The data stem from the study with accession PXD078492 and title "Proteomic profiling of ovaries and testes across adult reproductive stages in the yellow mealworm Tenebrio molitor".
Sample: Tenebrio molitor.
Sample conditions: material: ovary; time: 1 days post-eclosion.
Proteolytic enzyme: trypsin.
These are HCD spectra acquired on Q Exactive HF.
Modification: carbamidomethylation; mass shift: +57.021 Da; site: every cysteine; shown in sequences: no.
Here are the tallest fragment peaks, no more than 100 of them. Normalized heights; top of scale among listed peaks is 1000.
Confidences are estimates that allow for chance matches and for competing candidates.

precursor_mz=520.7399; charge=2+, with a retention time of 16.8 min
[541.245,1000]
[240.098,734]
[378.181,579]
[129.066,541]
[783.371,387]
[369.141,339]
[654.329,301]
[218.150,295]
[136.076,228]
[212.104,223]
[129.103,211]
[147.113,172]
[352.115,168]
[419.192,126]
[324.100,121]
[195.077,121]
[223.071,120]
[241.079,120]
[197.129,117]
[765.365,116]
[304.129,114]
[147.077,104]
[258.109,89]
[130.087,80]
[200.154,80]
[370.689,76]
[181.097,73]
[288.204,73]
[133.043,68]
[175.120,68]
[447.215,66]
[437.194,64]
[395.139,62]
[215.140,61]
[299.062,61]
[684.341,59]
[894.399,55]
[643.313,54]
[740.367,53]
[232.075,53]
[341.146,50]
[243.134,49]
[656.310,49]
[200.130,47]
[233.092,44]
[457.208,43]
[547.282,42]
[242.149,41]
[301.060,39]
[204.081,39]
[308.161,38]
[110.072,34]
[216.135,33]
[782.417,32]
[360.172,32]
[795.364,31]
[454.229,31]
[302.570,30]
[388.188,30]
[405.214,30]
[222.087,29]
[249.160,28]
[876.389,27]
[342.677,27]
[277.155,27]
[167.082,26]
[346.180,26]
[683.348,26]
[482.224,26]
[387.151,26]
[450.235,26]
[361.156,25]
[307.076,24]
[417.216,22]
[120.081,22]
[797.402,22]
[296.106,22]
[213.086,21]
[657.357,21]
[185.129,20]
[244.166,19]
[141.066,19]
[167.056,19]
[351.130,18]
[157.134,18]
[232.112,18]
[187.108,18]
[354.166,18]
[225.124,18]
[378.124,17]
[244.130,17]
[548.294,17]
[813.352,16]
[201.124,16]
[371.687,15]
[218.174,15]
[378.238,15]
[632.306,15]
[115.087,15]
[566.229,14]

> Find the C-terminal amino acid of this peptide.
It is lysine (K).

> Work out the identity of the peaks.
- y(1), 147.11
- y(2), 218.15
- y(3), 378.18
- y(4), 541.25
- y(5), 654.33
- y(6), 783.37
- b(2), 258.11
- b(3), 387.15
- y(1)-18, 129.10
- y(1)-17, 130.09
- y(2)-17, 201.12
- y(3)-18, 360.17
- y(3)-17, 361.16
- y(6)-18, 765.37
- y(7)-17, 894.40
- y(7)-18(2+), 447.22
- b(2)-18, 240.10
- b(2)-17, 241.08
- b(3)-18, 369.14
- b(4)-18, 482.22
- internal CA-28, 204.08
- internal EI-28, 215.14
- internal EI-18, 225.12
- internal CA, 232.08
- internal EI, 243.13
- internal IY-28, 249.16
- internal IY, 277.16
- internal YC-28, 296.11
- internal YC, 324.10
- internal YCA, 395.14
- internal EIYC, 566.23
- Imm-C(cam), 133.04
- Imm-Y, 136.08

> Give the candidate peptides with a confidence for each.
EQEIYCAK, probability 0.99

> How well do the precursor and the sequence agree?
The calculated value is m/z 520.7395, and the resulting error is +0.8 ppm.

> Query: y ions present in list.
y1, y2, y3, y4, y5 and y6.

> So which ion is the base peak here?
m/z 541.245 is assigned as y(4), that is, the last 4 residues (YCAK), charge 1+.